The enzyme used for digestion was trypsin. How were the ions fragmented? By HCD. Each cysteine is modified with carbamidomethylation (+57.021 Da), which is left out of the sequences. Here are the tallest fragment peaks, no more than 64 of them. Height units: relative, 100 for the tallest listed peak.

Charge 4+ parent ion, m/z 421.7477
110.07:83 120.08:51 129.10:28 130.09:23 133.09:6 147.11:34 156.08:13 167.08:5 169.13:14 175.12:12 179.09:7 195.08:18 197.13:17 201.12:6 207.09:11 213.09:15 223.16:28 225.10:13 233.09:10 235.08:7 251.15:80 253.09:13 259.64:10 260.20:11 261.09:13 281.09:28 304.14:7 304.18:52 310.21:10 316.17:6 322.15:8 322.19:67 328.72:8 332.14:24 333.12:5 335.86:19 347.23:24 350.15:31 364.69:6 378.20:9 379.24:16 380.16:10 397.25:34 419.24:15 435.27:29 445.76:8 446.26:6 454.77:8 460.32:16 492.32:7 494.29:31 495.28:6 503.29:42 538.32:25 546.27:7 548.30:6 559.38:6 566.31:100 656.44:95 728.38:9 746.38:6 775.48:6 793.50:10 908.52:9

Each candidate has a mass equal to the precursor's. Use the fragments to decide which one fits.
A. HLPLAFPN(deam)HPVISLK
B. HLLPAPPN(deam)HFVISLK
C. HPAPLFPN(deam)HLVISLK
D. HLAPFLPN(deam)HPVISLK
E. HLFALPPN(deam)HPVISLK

D, peptide HLAPFLPN(deam)HPVISLK. The b and y ions that match come to 15 for A, 6 for B, 5 for C, 17 for D and 14 for E.

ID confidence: 99%
Interpreted peaks: 147.11 [y1] | 260.20 [y2] | 347.23 [y3] | 460.32 [y4] | 559.38 [y5] | 656.44 [y6] | 328.72 [y6++] | 793.50 [y7] | 397.25 [y7++] | 908.52 [y8] | 454.77 [y8++] | 503.29 [y9++] | 335.86 [y9+++] | 251.15 [b2] | 322.19 [b3] | 419.24 [b4] | 566.31 [b5] | 129.10 [y1-H2O] | 130.09 [y1-NH3] | 775.48 [y7-H2O] | 445.76 [y8-H2O++] | 446.26 [y8-NH3++] | 494.29 [y9-H2O++] | 304.18 [b3-H2O] | 548.30 [b5-H2O] | 223.16 [a2] | 538.32 [a5] | 169.13 [int. PV-CO] | 197.13 [int. PV] | 201.12 [int. IS] | 213.09 [int. PN(deam)] | 225.10 [int. N(deam)H-CO] | 253.09 [int. N(deam)H] | 310.21 [int. PVI] | 350.15 [int. PN(deam)H] | 546.27 [int. PN(deam)HPV] | 110.07 [H immonium] | 120.08 [F immonium]